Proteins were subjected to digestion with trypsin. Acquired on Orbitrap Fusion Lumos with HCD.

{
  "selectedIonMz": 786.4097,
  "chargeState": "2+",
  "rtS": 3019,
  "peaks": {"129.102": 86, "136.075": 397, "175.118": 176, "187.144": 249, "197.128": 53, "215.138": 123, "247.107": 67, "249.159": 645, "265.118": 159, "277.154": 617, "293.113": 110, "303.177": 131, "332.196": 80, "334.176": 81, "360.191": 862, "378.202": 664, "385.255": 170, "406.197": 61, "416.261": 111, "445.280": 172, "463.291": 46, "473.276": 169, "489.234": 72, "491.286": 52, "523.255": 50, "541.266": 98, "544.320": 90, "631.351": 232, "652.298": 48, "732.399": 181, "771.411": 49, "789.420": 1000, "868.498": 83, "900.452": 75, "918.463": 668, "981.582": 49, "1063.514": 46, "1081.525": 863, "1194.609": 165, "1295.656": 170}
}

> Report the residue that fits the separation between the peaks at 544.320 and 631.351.
The peaks are 87.031 apart, matching serine (S) with residue mass 87.032.

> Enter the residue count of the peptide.
13 residues in total.

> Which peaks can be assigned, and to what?
y1 +R = 175.118 | y2 +Q = 303.177 | y3 +I = 416.261 | y4 +Q = 544.320 | y5 +S = 631.351 | y6 +T = 732.399 | y7 +G = 789.420 | y8 +E = 918.463 | y9 +Y = 1081.525 | y9(2+) = 541.266 | y10 +I = 1194.609 | y11 +T = 1295.656 | b2 +IY = 277.154 | b3 +T = 378.202 | b4 +I = 491.286 | y7-H2O = 771.411 | y8-H2O = 900.452 | y9-H2O = 1063.514 | b3-H2O = 360.191 | b4-H2O = 473.276 | a2 = 249.159 | a4 = 463.291 | int TI-CO = 187.144 | int TI-H2O = 197.128 | int TI = 215.138 | int YT-H2O = 247.107 | int YT = 265.118 | int YE = 293.113 | int IYE = 406.197 | Y immonium = 136.075

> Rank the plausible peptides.
IYTIYEGTSQIQR (99%)

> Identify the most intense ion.
m/z 789.420 is identified as y7, representing the last 7 residues (GTSQIQR), charge 1+.

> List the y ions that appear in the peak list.
y1, y2, y3, y4, y5, y6, y7, y8, y9, y10 and y11.

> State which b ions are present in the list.
b2, b3 and b4.